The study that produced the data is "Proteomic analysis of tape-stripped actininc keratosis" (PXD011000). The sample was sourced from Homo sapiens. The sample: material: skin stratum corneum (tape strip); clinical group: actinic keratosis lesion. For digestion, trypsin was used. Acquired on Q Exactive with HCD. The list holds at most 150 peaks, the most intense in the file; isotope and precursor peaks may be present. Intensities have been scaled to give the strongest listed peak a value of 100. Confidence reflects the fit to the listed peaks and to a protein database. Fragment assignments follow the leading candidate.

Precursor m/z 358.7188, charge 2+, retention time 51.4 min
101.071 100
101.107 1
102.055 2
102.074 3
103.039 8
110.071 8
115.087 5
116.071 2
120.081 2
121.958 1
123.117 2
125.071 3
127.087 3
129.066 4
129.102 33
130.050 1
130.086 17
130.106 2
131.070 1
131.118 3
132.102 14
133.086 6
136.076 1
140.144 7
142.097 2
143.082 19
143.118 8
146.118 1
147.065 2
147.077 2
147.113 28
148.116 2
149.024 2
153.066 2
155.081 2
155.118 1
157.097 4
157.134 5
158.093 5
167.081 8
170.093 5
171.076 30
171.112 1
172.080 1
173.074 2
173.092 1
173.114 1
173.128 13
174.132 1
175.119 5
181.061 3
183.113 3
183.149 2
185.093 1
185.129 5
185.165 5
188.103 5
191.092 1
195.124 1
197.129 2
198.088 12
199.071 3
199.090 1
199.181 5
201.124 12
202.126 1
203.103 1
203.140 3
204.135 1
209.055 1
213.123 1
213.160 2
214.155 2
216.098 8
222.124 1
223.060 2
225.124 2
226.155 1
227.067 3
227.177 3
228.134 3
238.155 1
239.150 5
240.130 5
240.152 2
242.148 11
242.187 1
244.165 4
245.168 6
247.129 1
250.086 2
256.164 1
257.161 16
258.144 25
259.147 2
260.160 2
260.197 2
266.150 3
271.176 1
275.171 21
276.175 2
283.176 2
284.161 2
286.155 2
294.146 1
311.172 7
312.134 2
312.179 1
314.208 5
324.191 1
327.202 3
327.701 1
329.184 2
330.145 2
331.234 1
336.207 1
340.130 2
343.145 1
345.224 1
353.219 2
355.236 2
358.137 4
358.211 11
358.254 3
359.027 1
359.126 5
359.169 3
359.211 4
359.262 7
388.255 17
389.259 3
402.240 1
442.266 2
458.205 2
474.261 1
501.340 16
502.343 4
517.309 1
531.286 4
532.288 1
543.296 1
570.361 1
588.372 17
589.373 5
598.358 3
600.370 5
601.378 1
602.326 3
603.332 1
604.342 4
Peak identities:
y1 +K	147.113
y2 +G	204.135
y3 +A	275.171
y4 +L	388.255
y5 +L	501.340
y6 +S	588.372
b1 +(+57.02)-A	129.066
b2 +S	216.098
b3 +L	329.184
b4 +L	442.266
y1-H2O	129.102
y1-NH3	130.086
y3-H2O	257.161
y3-NH3	258.144
y6-H2O	570.361
b2-H2O	198.088
b3-H2O	311.172
a1	101.071
a2	188.103
internal-LA-CO	157.134
internal-SL-CO	173.128
internal-SL-H2O	183.113
internal-LA	185.129
internal-LL-CO	199.181
internal-SL	201.124
internal-LL	227.177
internal-LAG	242.148
internal-SLL	314.208
internal-LLAG	355.236
imm K	101.107
a1 isotope	102.074
y1-H2O isotope	130.106
y1 isotope	148.116
internal-SL-CO isotope	174.132
b2-H2O isotope	199.090
internal-SL isotope	202.126
y3-NH3 isotope	259.147
y3 isotope	276.175
y4 isotope	389.259
y5 isotope	502.343
y6 isotope	589.373
Ranking:
* (+57.02)-ASLLAGK, probability 85%
* other, probability 15%
Elemental formula: C31H57N9O10
Calculated monoisotopic mass: 715.4228 Da
Explained intensity: 56%
Backbone bonds with an ion: 6 of 6
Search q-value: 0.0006
Neutral mass: 715.423 Da